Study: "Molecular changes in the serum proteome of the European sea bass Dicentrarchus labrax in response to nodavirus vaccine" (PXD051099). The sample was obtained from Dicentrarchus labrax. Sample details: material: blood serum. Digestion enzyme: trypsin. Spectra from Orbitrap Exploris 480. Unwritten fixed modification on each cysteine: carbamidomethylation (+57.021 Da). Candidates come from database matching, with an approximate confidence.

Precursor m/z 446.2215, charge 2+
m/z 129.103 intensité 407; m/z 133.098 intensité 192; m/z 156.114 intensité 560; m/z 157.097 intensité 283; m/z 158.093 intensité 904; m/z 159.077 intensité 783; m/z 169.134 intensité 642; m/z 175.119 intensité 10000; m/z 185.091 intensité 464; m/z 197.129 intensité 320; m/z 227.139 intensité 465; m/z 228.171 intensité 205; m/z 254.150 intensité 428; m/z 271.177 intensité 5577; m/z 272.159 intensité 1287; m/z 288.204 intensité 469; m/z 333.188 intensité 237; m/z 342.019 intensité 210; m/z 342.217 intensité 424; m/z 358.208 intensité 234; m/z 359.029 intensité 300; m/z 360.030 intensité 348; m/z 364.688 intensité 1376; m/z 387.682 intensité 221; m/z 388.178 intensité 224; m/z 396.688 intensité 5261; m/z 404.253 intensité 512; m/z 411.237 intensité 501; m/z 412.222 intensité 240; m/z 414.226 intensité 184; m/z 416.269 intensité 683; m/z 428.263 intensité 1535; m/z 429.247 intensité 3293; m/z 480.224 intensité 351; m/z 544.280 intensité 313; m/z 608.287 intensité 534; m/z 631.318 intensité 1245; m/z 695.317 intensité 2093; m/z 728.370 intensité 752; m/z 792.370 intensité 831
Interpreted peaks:
mz,ion
175.119,y1 +R
333.188,y3 +SA
480.224,y4 +M[+15.9949]
608.287,y5 +Q
695.317,y6 +S
792.370,y7 +P
396.688,y7^2+
197.129,b2 +VP
412.222,b4 +SQ
158.093,y1-NH3
631.318,y6-CH4SO
728.370,y7-CH4SO
364.688,y7-CH4SO^2+
387.682,y7-H2O^2+
388.178,y7-NH3^2+
169.134,a2
414.226,parent-CH4SO^2+
157.097,internal PS-CO
159.077,internal SA
185.091,internal PS
Match: VPSQM[+15.9949]SAR
Confidence: 0.99
Modified residues: oxidation on M5
Chemical formula: C35H62N12O13S
Monoisotopic mass: 890.4280 Da
Precursor mass error: +0.5 ppm
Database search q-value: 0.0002
Protein match: Vitellogenin domain-containing protein (apobb.1, A0A8C4GX89)
Position in protein: 3463-3470
Taxon: Dicentrarchus labrax